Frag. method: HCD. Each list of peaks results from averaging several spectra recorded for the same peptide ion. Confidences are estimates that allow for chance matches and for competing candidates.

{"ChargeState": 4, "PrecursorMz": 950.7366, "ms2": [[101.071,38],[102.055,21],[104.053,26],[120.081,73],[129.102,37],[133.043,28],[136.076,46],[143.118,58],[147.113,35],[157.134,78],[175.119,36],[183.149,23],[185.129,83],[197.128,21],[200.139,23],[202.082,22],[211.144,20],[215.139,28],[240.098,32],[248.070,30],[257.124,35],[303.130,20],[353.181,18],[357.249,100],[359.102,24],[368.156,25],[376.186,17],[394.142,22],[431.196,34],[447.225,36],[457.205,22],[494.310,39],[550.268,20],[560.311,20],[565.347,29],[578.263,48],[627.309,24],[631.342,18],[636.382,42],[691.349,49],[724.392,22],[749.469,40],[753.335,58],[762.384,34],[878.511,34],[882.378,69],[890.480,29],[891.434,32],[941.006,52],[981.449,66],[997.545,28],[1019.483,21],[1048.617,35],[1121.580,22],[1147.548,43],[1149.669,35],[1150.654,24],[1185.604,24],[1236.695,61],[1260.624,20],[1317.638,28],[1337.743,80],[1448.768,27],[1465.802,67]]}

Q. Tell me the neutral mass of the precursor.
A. That works out to 3798.917 Da: (m/z − 1.00728) × 4.

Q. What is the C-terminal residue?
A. Residue: lysine (K).

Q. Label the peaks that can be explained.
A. 147.113 y1, 357.249 y3, 494.310 y4, 565.347 y5, 636.382 y6, 749.469 y7, 878.511 y8, 1048.617 y10, 1149.669 y11, 1236.695 y12, 1337.743 y13, 1465.802 y14, 890.480 y17²⁺, 941.006 y18²⁺, 997.545 y19²⁺, 1185.604 y22²⁺, 185.129 b2, 431.196 b4, 578.263 b5, 691.349 b6, 762.384 b7, 891.434 b8, 1019.483 b9, 1147.548 b10, 1260.624 b11, 1317.638 b12, 129.102 y1-H2O, 1448.768 y14-NH3, 724.392 y14-H2O²⁺, 157.134 a2, 550.268 a5, 183.149 internal PL-CO, 197.128 internal LT-H2O, 202.082 internal SN, 211.144 internal PL, 215.139 internal LT, 248.070 internal SC(cam), 257.124 internal QQ, 303.130 internal TSN, 376.186 internal DFL, 394.142 internal MDF, 447.225 internal DFLA, 457.205 internal AEQQ, 101.071 Imm-Q, 102.055 Imm-E, 104.053 Imm-M, 120.081 Imm-F, 133.043 Imm-C(cam), 1150.654 y11 iso1

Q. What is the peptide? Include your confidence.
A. ALMDFLAEQQIGIESC(cam)LTSNIQTSTVAELAAHPLK
Match probability: 0.99